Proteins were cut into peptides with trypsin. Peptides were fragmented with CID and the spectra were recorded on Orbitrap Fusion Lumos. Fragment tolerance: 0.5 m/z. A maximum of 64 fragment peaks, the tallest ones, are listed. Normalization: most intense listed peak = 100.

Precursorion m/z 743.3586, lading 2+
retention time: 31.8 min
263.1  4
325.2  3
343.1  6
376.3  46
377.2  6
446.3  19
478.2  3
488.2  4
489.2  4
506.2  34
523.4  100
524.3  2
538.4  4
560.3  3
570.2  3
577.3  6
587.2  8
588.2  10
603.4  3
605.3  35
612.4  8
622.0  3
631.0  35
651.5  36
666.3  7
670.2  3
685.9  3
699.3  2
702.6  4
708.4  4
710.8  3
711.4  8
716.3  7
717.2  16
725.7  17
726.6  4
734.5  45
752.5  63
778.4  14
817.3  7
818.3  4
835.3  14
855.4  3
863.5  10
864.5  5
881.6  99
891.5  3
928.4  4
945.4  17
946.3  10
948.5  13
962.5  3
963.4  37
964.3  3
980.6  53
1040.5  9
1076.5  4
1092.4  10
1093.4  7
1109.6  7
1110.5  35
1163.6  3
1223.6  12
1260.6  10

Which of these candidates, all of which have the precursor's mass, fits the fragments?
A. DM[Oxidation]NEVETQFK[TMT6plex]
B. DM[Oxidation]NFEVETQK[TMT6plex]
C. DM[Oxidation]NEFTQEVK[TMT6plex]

DM[Oxidation]NEVETQFK[TMT6plex], labeled A. Tally of matched b and y ions: 17 for A, 14 for B and 10 for C.

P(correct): 0.99
Fragment assignments:
| m/z | ion |
|---|---|
| 263.1 | b(2) |
| 376.3 | y(1) |
| 377.2 | b(3) |
| 478.2 | a(4) |
| 488.2 | b(4)-H2O |
| 506.2 | b(4) |
| 523.4 | y(2) |
| 524.3 | y(2) isotope |
| 577.3 | a(5) |
| 587.2 | b(5)-H2O |
| 588.2 | b(5)-NH3 |
| 605.3 | b(5) |
| 612.4 | y(8)^2+ |
| 651.5 | y(3) |
| 685.9 | y(9)^2+ |
| 716.3 | b(6)-H2O |
| 717.2 | b(6)-NH3 |
| 734.5 | precursor-H2O^2+ |
| 752.5 | y(4) |
| 817.3 | b(7)-H2O |
| 835.3 | b(7) |
| 863.5 | y(5)-H2O |
| 881.6 | y(5) |
| 945.4 | b(8)-H2O |
| 962.5 | y(6)-H2O |
| 963.4 | b(8) |
| 964.3 | b(8) isotope |
| 980.6 | y(6) |
| 1092.4 | b(9)-H2O |
| 1109.6 | y(7) |
| 1110.5 | b(9) |
| 1223.6 | y(8) |